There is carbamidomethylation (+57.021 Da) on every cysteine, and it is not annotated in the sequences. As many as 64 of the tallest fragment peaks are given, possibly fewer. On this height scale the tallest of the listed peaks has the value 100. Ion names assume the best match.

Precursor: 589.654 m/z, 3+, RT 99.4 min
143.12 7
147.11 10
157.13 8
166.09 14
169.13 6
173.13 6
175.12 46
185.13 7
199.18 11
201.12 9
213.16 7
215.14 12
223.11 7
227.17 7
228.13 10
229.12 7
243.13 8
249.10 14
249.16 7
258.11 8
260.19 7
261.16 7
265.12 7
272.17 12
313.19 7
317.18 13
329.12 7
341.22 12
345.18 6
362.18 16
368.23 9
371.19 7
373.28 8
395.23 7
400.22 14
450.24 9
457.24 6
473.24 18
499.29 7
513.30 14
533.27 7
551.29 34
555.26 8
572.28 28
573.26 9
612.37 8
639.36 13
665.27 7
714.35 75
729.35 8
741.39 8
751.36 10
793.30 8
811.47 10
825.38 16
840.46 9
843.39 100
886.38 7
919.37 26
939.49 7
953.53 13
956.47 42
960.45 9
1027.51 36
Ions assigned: 175.12 y1+, 450.24 y3+, 551.29 y4+, 714.35 y5+, 843.39 y6+, 956.47 y7+, 1027.51 y8+, 201.12 b2+, 400.22 b4+, 513.30 b5+, 612.37 b6+, 811.47 b8+, 533.27 y4-H2O+, 825.38 y6-H2O+, 173.13 a2+, 157.13 int(AL-CO), 185.13 int(AL), 213.16 int(LV), 215.14 int(LE-CO), 228.13 int(VQ), 243.13 int(LE), 265.12 int(YT), 313.19 int(QAL), 341.22 int(LVQ)
Potential peptides:
* LSQALVQALEYTQFR	secure, 99%
Modified residues: none | Bond coverage: 11 of 14 | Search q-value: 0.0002 | Protein match: CHK kinase-like domain-containing protein (g.23615, A0A1B6GDT0) | Residues: 399-413 | Precursor neutral mass: 1765.940 Da

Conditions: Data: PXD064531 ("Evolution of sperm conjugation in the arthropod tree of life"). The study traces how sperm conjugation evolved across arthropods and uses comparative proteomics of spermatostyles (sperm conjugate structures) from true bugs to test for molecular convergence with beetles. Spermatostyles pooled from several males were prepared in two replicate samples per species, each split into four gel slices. Conditions of this sample: organism: Cuerna striata; material: spermatostyles (pooled from several males); extract: SDS-PAGE gel slice, in-gel tryptic digest; fraction: gel slice 2. Protease used: trypsin. Note that the instrument was Orbitrap Fusion Lumos.